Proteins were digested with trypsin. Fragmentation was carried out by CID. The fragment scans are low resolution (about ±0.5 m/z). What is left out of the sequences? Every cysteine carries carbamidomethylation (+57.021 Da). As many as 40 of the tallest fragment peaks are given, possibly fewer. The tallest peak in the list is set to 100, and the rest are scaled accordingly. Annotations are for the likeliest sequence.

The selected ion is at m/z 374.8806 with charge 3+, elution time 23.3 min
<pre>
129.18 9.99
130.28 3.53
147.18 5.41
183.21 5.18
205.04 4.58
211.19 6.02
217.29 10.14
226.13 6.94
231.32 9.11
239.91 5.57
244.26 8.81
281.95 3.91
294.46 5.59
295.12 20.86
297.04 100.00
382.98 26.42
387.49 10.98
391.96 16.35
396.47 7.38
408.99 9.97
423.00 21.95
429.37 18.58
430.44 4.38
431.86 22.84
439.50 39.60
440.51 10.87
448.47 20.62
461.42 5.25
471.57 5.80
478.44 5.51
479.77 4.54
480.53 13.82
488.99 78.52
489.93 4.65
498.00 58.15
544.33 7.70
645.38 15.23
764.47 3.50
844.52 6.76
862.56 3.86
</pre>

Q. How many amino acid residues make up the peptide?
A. Length: 10 residues.

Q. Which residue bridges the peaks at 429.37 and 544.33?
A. Gap: 114.96 | Match: aspartate (D) | Residue mass: 115.03

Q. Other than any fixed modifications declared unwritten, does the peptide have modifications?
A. No modification to report.

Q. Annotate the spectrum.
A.
y1-H2O: 129.18
y1: 147.18
b2-NH3: 211.19
y2-H2O: 226.13
b4²⁺: 239.91
y2: 244.26
y7-H2O²⁺: 382.98
y7²⁺: 391.96
y4: 429.37
y4 13C: 430.44
y8²⁺: 448.47
b4-NH3: 461.42
b4: 478.44
b9-H2O²⁺: 479.77
b9²⁺: 488.99
y9²⁺: 498.00
y5: 544.33
y6: 645.38
y7-H2O: 764.47
b8-NH3: 862.56

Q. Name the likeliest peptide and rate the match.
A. {"KVIHTDNAPK": "very high"}